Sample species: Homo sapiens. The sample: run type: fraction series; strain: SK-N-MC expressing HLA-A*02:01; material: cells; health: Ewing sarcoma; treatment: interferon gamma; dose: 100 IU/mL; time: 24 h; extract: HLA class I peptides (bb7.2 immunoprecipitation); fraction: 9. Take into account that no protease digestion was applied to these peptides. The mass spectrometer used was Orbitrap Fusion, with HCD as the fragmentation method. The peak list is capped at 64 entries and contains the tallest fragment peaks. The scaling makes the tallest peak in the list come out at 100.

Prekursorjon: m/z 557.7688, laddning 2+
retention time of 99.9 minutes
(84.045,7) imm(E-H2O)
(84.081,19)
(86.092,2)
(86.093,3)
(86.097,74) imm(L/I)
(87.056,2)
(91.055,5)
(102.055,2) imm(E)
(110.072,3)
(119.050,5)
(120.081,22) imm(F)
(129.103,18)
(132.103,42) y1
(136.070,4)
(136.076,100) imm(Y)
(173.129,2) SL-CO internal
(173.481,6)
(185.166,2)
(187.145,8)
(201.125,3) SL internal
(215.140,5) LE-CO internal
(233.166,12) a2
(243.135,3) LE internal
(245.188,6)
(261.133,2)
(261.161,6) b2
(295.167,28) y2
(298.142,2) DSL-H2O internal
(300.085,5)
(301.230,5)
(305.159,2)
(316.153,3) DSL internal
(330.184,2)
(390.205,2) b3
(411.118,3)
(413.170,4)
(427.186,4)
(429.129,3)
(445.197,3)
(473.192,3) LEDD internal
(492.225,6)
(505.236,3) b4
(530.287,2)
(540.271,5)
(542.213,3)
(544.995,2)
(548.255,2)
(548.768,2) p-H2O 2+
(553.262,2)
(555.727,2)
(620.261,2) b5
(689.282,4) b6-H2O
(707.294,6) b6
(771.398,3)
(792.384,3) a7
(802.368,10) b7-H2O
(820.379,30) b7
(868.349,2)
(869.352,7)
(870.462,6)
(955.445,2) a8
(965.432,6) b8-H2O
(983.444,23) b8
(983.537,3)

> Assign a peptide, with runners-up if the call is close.
FLEDDSLYL
Probability correct: 99%

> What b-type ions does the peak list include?
b2, b3, b4, b5, b6, b7 and b8.